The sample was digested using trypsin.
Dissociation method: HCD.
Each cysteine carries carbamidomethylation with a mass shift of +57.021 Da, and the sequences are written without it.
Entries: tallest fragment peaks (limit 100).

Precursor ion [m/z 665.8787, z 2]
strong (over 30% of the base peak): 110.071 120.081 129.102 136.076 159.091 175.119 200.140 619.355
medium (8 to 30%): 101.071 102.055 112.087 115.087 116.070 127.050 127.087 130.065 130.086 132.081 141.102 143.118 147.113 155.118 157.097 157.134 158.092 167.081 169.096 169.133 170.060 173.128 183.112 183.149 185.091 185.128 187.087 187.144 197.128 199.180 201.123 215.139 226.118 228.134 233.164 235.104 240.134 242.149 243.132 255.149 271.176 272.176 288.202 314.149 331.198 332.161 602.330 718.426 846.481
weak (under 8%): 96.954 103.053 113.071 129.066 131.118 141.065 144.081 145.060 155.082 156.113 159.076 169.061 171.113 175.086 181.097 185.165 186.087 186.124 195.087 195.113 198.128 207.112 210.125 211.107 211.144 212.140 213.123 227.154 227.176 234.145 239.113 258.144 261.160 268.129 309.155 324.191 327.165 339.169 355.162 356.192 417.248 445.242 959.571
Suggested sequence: GSLNLQVPSFLR
Estimated probability: 99%
Alternative assignments: nothing close
Modifications: none
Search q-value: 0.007
Observed mass: 1329.743 Da
Residues the ladder does not order: G1-S2, P8-F10
Assigned peaks: imm. Q (101.07), imm. R-NH3 (112.09), imm. F (120.08), b2-H2O (127.05), b2 (145.06), y1-NH3 (158.09), y1 (175.12), b3-H2O (240.13), b3 (258.14), y2-NH3 (271.18), y2 (288.20), internal PSF-H2O (314.15), internal PSF (332.16), b4-NH3 (355.16), internal NLQ (356.19), internal PSFL (445.24), y5-NH3 (602.33), y5 (619.36), y6 (718.43), y7 (846.48), y8 (959.57)